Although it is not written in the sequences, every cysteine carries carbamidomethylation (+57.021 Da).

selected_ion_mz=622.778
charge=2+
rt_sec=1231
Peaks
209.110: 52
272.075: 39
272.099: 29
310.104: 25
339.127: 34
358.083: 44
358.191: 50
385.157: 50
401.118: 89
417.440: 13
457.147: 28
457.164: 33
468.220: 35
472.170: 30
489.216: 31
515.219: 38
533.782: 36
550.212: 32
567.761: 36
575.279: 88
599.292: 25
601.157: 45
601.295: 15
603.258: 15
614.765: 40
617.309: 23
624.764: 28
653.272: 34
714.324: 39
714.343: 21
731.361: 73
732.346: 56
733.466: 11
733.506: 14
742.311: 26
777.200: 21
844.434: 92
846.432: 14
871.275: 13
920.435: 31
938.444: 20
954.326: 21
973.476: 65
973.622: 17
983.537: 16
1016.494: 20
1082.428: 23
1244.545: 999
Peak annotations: {"y4": 617.309, "y5 +N": 731.361, "y6 +I": 844.434, "y7 +E": 973.476, "b2 +[-17.0265]-QC": 272.075, "b3 +E": 401.118, "b6 +INY[+79.9663]": 871.275, "y5-NH3": 714.324, "prec": 1244.545}
Best hit: [-17.0265]-QCEINY[+79.9663]VKK [0.99]
PTMs: cyclisation to pyroglutamate on the N-terminus and phosphorylation on Y6; Formula: C51H82N13O19PS; Theoretical neutral mass: 1243.5308 Da; Intensity explained: 54%; Cleavages seen: 5 of 8; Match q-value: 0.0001; Source protein: Protein FRG1 (FRG1, Q14331); Protein positions: 204-212; Species: Homo sapiens; Residues whose order the peaks leave open: Q1-C2, V7-K9

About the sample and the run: Organism: Homo sapiens. Recorded for this sample: strain: HEK293T; material: cell lysate; extract: TiO2 phosphopeptide enrichment. The peptides result from digestion with trypsin.